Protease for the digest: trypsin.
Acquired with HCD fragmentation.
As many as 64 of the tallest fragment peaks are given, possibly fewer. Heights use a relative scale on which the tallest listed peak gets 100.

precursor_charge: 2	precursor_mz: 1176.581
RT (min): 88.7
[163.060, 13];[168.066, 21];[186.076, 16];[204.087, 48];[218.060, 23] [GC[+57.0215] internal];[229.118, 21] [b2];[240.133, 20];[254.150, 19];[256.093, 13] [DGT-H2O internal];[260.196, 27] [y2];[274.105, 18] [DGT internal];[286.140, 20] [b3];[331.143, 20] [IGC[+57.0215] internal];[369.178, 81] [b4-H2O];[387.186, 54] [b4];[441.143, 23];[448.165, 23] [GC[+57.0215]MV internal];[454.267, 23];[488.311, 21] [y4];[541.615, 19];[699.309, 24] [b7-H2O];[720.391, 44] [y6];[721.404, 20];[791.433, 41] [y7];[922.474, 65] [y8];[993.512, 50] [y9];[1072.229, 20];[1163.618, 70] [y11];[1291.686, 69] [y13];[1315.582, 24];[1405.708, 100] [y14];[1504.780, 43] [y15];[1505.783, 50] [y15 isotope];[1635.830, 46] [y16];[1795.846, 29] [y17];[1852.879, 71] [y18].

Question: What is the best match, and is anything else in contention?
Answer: LDGTIGC[+57.0215]MVNGAGLAMATMDIIK
Estimated confidence: 0.99
Alternatives: nothing close